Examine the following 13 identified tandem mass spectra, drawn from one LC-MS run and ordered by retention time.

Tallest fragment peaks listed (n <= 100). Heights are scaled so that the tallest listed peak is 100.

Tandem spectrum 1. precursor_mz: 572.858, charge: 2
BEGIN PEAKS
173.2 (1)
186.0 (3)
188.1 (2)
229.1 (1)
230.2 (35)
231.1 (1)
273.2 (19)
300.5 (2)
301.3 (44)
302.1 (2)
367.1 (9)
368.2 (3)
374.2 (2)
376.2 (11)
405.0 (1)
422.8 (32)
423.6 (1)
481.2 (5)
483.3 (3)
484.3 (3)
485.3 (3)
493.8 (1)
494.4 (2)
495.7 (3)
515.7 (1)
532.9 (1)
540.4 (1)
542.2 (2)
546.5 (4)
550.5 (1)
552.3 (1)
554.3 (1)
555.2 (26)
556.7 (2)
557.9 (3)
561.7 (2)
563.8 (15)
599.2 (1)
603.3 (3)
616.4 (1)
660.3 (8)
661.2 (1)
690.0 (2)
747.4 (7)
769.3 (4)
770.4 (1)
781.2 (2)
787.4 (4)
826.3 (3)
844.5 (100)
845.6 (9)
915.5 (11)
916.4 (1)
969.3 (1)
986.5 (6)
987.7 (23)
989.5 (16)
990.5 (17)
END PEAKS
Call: [+229.1629]-APSGGK[+42.0106]K[+229.1629]
How sure: 99%
Not ruled out: n/a
Theoretical neutral mass: 1143.7018 Da
Explained intensity: 56%
Protein match: Histone H2AX (H2AX, P16104)
Protein positions: 129-135
Stretches of unproven order: none
Fragment ions: 273.2: a1, 301.3: b1, 376.2: y1, 422.8: y6²⁺, 485.3: b3, 542.2: b4, 546.5: y2, 563.8: precursor-H2O²⁺, 603.3: y3, 660.3: y4, 661.2: y4 13C, 747.4: y5, 769.3: b6, 770.4: b6 13C, 844.5: y6, 845.6: y6 13C

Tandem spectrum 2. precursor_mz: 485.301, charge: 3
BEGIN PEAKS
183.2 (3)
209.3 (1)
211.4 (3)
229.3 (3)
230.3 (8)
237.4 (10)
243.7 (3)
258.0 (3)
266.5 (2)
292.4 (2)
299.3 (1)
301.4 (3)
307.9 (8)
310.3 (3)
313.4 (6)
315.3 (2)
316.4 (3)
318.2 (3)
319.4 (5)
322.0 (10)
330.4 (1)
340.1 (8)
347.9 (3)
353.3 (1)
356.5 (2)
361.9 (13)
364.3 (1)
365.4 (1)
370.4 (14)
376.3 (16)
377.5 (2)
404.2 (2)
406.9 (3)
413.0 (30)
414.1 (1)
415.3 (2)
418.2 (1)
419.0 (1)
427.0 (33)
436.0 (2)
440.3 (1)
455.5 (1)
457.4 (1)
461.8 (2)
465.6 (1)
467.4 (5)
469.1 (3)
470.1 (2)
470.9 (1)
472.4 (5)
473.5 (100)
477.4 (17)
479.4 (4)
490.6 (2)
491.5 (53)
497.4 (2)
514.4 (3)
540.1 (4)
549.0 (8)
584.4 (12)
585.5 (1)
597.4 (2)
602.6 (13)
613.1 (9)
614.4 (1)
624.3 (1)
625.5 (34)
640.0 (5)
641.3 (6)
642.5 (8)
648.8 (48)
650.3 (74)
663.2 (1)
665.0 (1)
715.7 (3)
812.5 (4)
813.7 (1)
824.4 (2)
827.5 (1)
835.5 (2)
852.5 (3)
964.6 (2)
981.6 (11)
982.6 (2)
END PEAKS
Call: [+229.1629]-ARGQPLEPK[+229.1629]
How sure: 99%
Not ruled out: n/a
Theoretical neutral mass: 1452.8818 Da
Explained intensity: 46%
Stretches of unproven order: none
Fragment ions: 229.3: b2²⁺, 237.4: y2²⁺, 258.0: b3²⁺, 301.4: b1, 322.0: b4²⁺, 370.4: b5²⁺, 376.3: y1, 377.5: y1 13C, 406.9: y5²⁺, 427.0: b6²⁺, 473.5: y2, 491.5: b7²⁺, 514.4: b3, 540.1: b8²⁺, 584.4: y3-H2O, 585.5: y3-H2O 13C, 602.6: y3, 642.5: b4, 812.5: y5, 852.5: b6, 964.6: b7-NH3, 981.6: b7, 982.6: b7 13C

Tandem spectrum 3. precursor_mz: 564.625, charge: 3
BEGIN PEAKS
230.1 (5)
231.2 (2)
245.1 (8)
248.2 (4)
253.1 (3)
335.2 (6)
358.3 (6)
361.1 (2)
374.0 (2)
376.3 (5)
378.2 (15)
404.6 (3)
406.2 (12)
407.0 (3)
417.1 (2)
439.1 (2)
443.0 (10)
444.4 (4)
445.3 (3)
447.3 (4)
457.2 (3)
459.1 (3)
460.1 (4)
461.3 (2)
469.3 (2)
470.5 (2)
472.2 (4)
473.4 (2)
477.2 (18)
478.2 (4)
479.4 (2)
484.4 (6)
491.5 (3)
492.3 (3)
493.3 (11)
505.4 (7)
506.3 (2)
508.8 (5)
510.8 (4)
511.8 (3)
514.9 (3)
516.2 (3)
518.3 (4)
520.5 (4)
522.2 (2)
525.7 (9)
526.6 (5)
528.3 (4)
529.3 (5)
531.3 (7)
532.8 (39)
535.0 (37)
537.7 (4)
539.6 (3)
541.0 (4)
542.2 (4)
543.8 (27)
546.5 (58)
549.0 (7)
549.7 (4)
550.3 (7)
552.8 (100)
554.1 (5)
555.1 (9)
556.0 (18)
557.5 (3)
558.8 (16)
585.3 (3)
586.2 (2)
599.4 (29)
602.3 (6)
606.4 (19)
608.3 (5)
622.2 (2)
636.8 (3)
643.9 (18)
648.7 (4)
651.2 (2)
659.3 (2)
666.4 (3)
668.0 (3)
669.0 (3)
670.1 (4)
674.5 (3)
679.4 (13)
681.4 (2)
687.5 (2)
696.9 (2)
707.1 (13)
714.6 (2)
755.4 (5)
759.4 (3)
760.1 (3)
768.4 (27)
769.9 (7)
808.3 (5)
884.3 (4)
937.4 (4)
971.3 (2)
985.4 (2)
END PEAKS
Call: [+229.1629]-NQLK[+42.0106]ETTEAAC[+57.0215]R
How sure: 99%
Not ruled out: n/a
Theoretical neutral mass: 1690.8511 Da
Explained intensity: 35%
Protein match: Glutathione S-transferase kappa 1 (GSTK1, Q9Y2Q3)
Protein positions: 166-177
Stretches of unproven order: N1-Q2, C11-R12
Fragment ions: 335.2: y2, 378.2: b4²⁺, 406.2: y3, 407.0: y3 13C, 443.0: b5²⁺, 472.2: b2, 477.2: y4, 478.2: y4 13C, 493.3: b6²⁺, 535.0: b7-H2O²⁺, 543.8: b7²⁺, 558.8: precursor-H2O³⁺, 585.3: b3, 599.4: b8-H2O²⁺, 606.4: y5, 643.9: b9²⁺, 679.4: b10²⁺, 707.1: y6, 755.4: b4, 808.3: y7, 937.4: y8, 985.4: b6

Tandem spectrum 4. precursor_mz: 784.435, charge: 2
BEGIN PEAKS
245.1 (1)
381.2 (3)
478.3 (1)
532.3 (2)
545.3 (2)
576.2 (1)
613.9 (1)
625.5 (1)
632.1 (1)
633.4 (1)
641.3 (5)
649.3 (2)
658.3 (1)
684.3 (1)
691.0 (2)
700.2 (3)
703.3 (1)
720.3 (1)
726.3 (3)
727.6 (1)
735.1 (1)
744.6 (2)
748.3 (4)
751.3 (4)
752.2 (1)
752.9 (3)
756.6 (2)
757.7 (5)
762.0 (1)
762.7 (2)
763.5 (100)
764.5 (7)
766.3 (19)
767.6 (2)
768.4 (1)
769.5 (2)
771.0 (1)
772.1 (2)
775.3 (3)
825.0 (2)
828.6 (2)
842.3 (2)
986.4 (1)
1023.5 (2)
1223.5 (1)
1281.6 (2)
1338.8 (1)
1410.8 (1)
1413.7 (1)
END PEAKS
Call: [+229.1629]-GPPTGSPAESIK[+42.0106]R
How sure: 90%
Not ruled out: n/a
Theoretical neutral mass: 1566.8569 Da
Explained intensity: 8%
Protein match: Ataxin-7 (ATXN7, O15265)
Protein positions: 778-790
Stretches of unproven order: P2-S6, P7-E9, S10-R13
Fragment ions: 545.3: y4, 641.3: y12²⁺, 726.3: b6, 775.3: precursor-H2O²⁺, 842.3: y7, 1023.5: b9

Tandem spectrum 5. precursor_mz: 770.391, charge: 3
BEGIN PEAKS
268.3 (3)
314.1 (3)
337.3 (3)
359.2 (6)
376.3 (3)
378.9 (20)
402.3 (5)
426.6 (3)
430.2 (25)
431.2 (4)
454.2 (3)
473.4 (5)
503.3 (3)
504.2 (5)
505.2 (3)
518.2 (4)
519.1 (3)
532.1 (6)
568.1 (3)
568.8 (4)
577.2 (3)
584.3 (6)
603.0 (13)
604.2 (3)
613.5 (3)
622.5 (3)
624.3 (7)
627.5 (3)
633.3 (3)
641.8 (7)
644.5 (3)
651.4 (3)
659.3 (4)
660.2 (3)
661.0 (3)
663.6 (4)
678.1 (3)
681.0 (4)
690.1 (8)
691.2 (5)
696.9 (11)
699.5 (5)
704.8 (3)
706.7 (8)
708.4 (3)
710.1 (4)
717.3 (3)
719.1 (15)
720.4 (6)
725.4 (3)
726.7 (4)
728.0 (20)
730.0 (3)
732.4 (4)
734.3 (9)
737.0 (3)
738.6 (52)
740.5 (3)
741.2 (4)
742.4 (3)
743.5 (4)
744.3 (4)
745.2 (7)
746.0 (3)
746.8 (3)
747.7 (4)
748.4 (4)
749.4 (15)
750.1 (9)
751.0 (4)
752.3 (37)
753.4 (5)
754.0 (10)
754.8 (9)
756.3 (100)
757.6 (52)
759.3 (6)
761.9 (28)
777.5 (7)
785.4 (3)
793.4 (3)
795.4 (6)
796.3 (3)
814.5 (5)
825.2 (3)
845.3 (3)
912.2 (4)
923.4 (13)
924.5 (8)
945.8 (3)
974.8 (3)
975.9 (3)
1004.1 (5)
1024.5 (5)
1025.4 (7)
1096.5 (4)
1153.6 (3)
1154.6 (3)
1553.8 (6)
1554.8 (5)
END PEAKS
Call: [+229.1629]-EAPGPNGATEEDGVPSK[+42.0106]VQR
How sure: 99%
Not ruled out: n/a
Theoretical neutral mass: 2308.1498 Da
Explained intensity: 40%
Protein match: Choline-phosphate cytidylyltransferase A (PCYT1A, P49585)
Protein positions: 17-36
Stretches of unproven order: P3-G4, P5-N6, G7-A8, E11-G13, S16-V18, Q19-R20
Fragment ions: 359.2: b1, 378.9: y6²⁺, 430.2: b2, 431.2: b2 13C, 584.3: b4, 659.3: y5, 719.1: b13-H2O²⁺, 728.0: b13²⁺, 756.3: y6, 757.6: y14²⁺, 795.4: b6, 796.3: b6 13C, 923.4: b8, 924.5: b8 13C, 1004.1: b18²⁺, 1024.5: b9, 1153.6: b10, 1154.6: b10 13C, 1553.8: b14, 1554.8: b14 13C

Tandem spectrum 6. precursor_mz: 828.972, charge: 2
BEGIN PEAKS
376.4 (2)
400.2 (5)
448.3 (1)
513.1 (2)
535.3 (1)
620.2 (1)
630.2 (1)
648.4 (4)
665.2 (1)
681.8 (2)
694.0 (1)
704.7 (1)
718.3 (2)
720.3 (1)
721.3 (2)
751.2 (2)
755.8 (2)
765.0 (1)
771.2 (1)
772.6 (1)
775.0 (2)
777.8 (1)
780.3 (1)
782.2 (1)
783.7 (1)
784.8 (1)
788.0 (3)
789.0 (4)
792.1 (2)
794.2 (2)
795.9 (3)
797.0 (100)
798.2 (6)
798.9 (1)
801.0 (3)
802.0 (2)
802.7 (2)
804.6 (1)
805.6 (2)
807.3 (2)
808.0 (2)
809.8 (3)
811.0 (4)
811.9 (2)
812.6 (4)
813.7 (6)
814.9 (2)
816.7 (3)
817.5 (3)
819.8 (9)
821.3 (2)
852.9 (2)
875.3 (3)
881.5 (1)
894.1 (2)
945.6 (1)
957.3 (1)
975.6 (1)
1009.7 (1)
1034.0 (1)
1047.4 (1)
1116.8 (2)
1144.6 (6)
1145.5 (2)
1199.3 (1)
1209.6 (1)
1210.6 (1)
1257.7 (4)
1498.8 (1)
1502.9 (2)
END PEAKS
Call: [+229.1629]-AFSIGK[+42.0106]M[+15.9949]STAK[+229.1629]
How sure: 90%
Not ruled out: n/a
Theoretical neutral mass: 1655.9322 Da
Explained intensity: 7%
Protein match: U2 snRNP-associated SURP motif-containing protein (U2SURP, O15042)
Protein positions: 83-93
Stretches of unproven order: A1-I4, G5-K6, M7-A10
Fragment ions: 376.4: y1, 648.4: b4, 819.8: precursor-H2O²⁺, 875.3: b6

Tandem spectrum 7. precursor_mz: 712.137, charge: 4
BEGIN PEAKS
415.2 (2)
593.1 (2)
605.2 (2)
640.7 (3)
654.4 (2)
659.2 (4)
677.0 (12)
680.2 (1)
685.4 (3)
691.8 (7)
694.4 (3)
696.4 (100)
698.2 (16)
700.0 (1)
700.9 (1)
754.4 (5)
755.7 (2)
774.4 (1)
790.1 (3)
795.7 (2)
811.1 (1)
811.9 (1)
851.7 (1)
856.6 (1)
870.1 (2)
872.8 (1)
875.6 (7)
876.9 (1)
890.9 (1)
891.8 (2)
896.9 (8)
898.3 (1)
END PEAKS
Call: [+229.1629]-GQPLEPK[+229.1629]VYTM[+15.9949]GPPREELSSR
How sure: 90%
Not ruled out: n/a
Theoretical neutral mass: 2844.5210 Da
Explained intensity: 13%
Stretches of unproven order: G1-Q2, P3-E5, P6-V8, Y9-R21
Fragment ions: 415.2: b2, 654.4: b8²⁺, 698.2: y16³⁺, 754.4: b5

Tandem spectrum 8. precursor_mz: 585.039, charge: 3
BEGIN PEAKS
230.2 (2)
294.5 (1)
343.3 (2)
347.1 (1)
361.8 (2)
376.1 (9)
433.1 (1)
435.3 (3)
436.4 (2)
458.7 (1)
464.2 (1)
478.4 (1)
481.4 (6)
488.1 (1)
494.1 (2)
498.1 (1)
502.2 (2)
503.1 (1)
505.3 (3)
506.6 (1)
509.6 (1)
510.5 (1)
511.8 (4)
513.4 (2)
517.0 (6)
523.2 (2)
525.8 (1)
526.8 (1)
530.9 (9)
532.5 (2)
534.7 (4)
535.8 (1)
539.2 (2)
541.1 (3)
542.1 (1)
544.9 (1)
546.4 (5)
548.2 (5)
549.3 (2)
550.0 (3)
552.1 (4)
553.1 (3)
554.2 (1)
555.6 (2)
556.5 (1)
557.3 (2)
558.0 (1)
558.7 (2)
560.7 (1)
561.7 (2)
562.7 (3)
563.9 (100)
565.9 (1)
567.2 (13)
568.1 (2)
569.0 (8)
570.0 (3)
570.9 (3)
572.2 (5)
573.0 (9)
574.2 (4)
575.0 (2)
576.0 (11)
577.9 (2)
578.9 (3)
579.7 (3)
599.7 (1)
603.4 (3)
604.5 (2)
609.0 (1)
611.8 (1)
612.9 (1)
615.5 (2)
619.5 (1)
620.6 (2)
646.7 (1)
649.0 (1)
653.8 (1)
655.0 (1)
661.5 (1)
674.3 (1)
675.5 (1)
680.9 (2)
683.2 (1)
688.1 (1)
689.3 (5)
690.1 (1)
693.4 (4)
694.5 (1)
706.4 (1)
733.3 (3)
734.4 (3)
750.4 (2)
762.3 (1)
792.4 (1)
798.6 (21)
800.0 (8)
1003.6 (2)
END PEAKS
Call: [+229.1629]-K[+229.1629]YPNVFK[+42.0106]K[+229.1629]
How sure: 90%
Not ruled out: n/a
Theoretical neutral mass: 1752.0907 Da
Explained intensity: 11%
Protein match: S-adenosylhomocysteine hydrolase-like protein 1 (AHCYL1, O43865)
Protein positions: 240-247
Stretches of unproven order: K1-Y2, P3-N4
Fragment ions: 376.1: y1, 481.4: b4²⁺, 530.9: b5²⁺, 546.4: y2, 689.3: b7²⁺, 693.4: y3, 694.5: y3 13C, 750.4: b2

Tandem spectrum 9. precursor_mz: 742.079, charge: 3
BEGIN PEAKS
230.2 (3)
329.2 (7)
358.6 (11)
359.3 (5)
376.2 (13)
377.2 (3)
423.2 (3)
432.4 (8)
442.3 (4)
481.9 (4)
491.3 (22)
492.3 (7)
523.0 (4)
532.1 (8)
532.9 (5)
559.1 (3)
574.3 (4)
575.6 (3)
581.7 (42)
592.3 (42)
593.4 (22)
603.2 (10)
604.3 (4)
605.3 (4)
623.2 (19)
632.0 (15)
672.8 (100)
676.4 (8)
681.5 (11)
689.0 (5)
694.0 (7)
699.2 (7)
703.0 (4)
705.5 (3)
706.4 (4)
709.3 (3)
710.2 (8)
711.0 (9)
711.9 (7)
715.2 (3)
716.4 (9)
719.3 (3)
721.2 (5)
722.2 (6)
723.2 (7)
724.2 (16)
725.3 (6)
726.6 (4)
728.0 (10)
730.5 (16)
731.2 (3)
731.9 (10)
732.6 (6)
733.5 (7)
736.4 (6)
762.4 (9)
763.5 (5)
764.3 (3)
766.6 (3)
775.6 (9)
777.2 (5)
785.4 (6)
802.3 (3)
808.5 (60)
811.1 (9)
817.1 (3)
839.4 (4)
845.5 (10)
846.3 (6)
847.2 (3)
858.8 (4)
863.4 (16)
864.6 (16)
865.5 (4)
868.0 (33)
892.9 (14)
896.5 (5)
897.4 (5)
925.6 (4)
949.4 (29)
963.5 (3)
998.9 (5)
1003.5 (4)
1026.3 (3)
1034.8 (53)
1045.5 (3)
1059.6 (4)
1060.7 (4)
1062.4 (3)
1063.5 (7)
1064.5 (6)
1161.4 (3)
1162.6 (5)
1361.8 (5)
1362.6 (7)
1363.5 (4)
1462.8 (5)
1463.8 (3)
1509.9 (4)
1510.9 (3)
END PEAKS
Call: [+229.1629]-STGGAPTFNVTVTK[+42.0106]TDK[+229.1629]
How sure: 99%
Not ruled out: n/a
Theoretical neutral mass: 2223.2153 Da
Explained intensity: 37%
Protein match: Profilin-1 (PFN1, P07737)
Protein positions: 92-108
Stretches of unproven order: S1-A5, P6-N9
Fragment ions: 376.2: y1, 377.2: y1 13C, 491.3: y2, 492.3: y2 13C, 574.3: y3-H2O, 581.7: y8²⁺ or b10²⁺, 592.3: y3, 603.2: b5, 604.3: b5 13C, 632.0: b11²⁺, 672.8: b12-H2O²⁺, 681.5: b12²⁺, 731.9: b13²⁺, 762.4: y4, 763.5: y4 13C, 817.1: b14²⁺, 845.5: y5-H2O, 846.3: y5-H2O 13C, 863.4: y5, 1062.4: b9, 1063.5: y7, 1162.6: y8, 1361.8: b12, 1462.8: b13, 1463.8: b13 13C

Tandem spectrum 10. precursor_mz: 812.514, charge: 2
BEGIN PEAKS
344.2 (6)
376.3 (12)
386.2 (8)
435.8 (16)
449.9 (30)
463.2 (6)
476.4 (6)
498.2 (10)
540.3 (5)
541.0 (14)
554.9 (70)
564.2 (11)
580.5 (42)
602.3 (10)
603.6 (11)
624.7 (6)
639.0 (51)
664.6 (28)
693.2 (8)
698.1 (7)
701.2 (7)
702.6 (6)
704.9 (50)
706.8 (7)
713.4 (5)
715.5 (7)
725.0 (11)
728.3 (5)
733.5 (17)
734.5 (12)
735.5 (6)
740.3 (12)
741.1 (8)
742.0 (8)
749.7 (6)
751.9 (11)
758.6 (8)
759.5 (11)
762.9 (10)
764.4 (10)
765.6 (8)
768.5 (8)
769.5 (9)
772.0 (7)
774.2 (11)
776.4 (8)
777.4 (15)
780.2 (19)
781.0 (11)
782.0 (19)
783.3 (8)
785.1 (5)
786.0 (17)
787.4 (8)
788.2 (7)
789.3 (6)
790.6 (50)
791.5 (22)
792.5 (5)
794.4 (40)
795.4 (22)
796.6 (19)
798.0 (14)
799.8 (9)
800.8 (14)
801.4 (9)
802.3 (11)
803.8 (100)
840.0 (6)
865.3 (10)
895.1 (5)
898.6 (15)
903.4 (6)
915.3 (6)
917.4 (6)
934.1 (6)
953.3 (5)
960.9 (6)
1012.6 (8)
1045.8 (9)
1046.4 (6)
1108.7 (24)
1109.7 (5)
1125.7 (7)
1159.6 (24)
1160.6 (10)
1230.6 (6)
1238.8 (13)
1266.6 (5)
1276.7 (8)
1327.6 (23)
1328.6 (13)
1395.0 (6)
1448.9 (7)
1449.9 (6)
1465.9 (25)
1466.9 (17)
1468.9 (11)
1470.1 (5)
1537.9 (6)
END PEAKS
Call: [+229.1629]-RLIFSTITSK[+229.1629]
How sure: 99%
Not ruled out: n/a
Theoretical neutral mass: 1623.0125 Da
Explained intensity: 16%
Protein match: 26S proteasome regulatory subunit 6B (PSMC4, P43686)
Protein positions: 342-351
Stretches of unproven order: S5-I7
Fragment ions: 376.3: y1, 386.2: b1, 463.2: y2, 564.2: y3, 759.5: b4, 803.8: precursor-H2O²⁺, 865.3: y6, 1012.6: y7, 1108.7: y8-NH3, 1109.7: y8-NH3 13C, 1125.7: y8, 1238.8: y9

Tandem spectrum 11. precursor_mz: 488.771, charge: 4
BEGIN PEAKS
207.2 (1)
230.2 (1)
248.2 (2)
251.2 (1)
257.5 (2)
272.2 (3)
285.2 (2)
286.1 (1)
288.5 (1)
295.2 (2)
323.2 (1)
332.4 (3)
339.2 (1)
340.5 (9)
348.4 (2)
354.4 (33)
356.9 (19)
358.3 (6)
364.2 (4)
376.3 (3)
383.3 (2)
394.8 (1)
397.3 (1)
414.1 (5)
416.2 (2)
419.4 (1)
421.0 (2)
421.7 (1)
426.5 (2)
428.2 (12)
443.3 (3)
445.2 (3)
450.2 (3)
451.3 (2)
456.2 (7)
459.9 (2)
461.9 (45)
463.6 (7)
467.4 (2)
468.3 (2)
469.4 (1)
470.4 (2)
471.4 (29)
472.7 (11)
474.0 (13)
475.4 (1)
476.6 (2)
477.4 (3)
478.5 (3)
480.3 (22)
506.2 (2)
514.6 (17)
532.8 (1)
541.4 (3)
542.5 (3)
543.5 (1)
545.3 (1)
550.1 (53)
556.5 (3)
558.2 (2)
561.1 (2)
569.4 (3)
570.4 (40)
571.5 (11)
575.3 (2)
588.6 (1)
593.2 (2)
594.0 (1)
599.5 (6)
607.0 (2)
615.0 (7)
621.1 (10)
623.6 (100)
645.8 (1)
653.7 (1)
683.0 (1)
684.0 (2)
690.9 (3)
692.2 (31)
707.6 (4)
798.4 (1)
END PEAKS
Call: [+229.1629]-QLVHFAWEHFRPR
How sure: 99%
Not ruled out: n/a
Theoretical neutral mass: 1951.0532 Da
Explained intensity: 70%
Protein match: Opioid growth factor receptor (OGFR, Q9NZT2)
Protein positions: 269-281
Stretches of unproven order: H9-F10, P12-R13
Fragment ions: 272.2: y2, 354.4: b4²⁺, 356.9: y5²⁺, 358.3: b1, 428.2: y3, 443.3: a2, 461.9: y10³⁺, 471.4: b2, 514.6: y7²⁺, 542.5: a3, 550.1: y8²⁺, 556.5: b7²⁺, 570.4: b3, 571.5: b3 13C, 621.1: b8²⁺, 623.6: y9²⁺, 692.2: y10²⁺, 707.6: b4

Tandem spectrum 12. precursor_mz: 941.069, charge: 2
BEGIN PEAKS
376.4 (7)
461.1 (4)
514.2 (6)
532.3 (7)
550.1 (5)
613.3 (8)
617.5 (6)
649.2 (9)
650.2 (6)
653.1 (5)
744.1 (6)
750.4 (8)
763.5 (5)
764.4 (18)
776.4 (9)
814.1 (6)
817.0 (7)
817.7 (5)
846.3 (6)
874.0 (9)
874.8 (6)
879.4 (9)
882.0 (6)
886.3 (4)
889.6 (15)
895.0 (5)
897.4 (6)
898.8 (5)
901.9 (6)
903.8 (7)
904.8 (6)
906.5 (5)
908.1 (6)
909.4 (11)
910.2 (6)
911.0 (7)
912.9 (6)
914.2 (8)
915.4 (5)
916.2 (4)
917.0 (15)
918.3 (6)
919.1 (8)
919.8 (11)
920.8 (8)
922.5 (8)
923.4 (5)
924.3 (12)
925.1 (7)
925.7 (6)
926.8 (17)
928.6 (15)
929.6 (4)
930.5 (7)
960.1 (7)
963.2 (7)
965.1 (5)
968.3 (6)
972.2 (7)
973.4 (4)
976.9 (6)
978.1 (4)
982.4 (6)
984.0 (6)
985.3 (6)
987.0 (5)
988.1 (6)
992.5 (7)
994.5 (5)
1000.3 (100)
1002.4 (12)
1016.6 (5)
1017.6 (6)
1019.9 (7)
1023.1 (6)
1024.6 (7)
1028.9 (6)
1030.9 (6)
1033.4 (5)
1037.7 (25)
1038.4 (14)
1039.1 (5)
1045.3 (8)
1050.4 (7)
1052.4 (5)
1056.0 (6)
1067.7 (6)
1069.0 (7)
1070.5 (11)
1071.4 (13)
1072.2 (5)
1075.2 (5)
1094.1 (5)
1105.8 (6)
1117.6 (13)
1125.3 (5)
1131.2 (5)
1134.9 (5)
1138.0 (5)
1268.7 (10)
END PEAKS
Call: [+229.1629]-GNLVYIIDFGLAK[+229.1629]
How sure: 90%
Not ruled out: n/a
Theoretical neutral mass: 1880.1177 Da
Explained intensity: 14%
Stretches of unproven order: G1-L3, G10-K13
Fragment ions: 514.2: b3, 613.3: b4, 617.5: y4, 764.4: y5, 776.4: b5, 879.4: y6, 889.6: b6, 992.5: y7, 1002.4: b7, 1117.6: b8, 1268.7: y9

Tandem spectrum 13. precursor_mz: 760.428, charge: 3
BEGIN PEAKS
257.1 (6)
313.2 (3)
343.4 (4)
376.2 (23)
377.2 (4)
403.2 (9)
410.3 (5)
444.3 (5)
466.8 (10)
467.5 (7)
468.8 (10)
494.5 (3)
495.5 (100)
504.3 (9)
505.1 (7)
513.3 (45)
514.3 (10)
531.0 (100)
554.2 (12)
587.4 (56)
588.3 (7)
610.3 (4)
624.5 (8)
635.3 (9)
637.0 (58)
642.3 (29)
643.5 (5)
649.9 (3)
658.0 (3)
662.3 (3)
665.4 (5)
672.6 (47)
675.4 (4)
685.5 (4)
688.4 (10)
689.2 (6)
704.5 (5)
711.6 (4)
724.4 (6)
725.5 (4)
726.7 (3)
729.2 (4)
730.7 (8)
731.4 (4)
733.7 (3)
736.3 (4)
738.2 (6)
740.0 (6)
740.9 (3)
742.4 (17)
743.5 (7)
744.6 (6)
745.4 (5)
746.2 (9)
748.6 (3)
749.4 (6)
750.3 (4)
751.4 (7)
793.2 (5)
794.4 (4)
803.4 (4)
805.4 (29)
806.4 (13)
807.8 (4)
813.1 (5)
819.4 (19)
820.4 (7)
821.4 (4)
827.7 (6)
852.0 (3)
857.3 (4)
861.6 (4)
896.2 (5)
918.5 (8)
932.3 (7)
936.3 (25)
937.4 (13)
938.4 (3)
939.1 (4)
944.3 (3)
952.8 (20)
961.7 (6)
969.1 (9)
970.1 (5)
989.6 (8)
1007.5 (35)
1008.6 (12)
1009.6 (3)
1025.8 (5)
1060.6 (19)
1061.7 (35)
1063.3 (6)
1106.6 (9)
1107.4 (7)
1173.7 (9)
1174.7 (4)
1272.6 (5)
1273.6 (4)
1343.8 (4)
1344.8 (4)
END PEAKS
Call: [+229.1629]-LTPFMLGALVAMYEHK[+229.1629]
How sure: 99%
Not ruled out: n/a
Theoretical neutral mass: 2278.2623 Da
Explained intensity: 60%
Protein match: Glucose-6-phosphate isomerase (GPI, P06744)
Protein positions: 482-497
Stretches of unproven order: P3-F4
Fragment ions: 376.2: y1, 377.2: y1 13C, 403.2: y4²⁺, 444.3: b2, 466.8: b6²⁺, 468.8: y5²⁺, 504.3: y6²⁺, 513.3: y2, 514.3: y2 13C, 531.0: b8²⁺, 587.4: b9²⁺, 610.3: y8²⁺, 637.0: b10²⁺, 642.3: y3, 643.5: y3 13C, 672.6: b11²⁺, 688.4: b4, 730.7: y11²⁺, 805.4: y4, 806.4: y4 13C, 819.4: b5, 820.4: b5 13C, 936.3: y5, 937.4: y5 13C, 952.8: b15²⁺, 969.1: y15²⁺, 989.6: b7, 1007.5: y6, 1008.6: y6 13C, 1060.6: b8, 1106.6: y7, 1107.4: y7 13C, 1173.7: b9, 1174.7: b9 13C, 1343.8: b11, 1344.8: b11 13C

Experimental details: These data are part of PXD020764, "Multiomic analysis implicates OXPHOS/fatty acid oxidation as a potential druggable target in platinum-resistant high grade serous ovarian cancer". The sample analysed here came from Homo sapiens. Cell lysates digested, acetyl-lysine peptides enriched with an antibody, TMT-10plex labelled with a pooled bridge channel, analysed by LC-MS/MS on an Orbitrap Fusion. Conditions of this sample: material: cells; health: high grade serous ovarian cancer; extract: acetyl-lysine peptide enrichment (acetylome); multiplexed conditions: cell line pairs (platinum-sensitive and resistant), carboplatin 8 h, 24 h or vehicle, plus bridge channel. Protease: trypsin. Fragment spectra were generated by CID and measured on Orbitrap Fusion. MS2 resolution: low (0.5 m/z tolerance).